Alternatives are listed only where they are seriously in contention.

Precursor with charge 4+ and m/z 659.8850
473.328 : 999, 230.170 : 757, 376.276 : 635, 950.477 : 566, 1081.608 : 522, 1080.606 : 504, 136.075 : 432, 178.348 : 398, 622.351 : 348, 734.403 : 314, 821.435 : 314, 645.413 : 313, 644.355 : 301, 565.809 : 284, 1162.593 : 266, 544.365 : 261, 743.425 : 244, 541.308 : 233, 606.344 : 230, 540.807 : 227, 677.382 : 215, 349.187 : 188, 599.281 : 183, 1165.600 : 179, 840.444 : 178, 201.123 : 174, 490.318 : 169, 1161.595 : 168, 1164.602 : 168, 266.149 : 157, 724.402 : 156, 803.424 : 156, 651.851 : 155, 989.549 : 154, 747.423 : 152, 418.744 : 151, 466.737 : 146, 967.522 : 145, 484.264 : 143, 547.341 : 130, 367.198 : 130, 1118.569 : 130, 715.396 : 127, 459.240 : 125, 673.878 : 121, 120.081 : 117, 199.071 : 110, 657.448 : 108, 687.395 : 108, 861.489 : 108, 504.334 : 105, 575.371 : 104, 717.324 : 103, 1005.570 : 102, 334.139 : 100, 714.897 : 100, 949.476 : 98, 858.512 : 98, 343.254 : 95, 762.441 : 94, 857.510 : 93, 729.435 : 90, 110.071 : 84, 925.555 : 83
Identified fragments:
ion	m/z
y1	376.276
y2	473.328
y3	544.365
y4	657.448
b1	343.254
b6^2	418.744
b7	967.522
b7^2	484.264
b8	1080.606
b8^2	540.807
b12-18^2	714.897
int. PPA	266.149
int. PPAT	367.198
imm. H	110.071
imm. Y	136.075
cleaved tag	230.170
b8^2 13C	541.308
b12-18^2 13C	715.396
b8 13C	1081.608
First choice: [TMT6plex]-IAPSHTMIPPATYSVALLAPK[TMT6plex]
Probability correct: 0.90
Modifications: a TMT 6/10/11-plex tag on the N-terminus and a TMT 6/10/11-plex tag on K21
Formula: C117[13C]8H204N26[15N]2O31S
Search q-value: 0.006
Precursor neutral mass: 2635.511 Da

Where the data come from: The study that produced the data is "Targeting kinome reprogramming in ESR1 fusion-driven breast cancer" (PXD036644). Species listed for the study: Homo sapiens and Mus musculus. Experimental condition: material: patient-derived xenograft tumor; clinical group: ER-positive breast cancer; fraction: 05. For digestion, trypsin was used. Mass spectrometer LTQ Orbitrap, fragmentation HCD.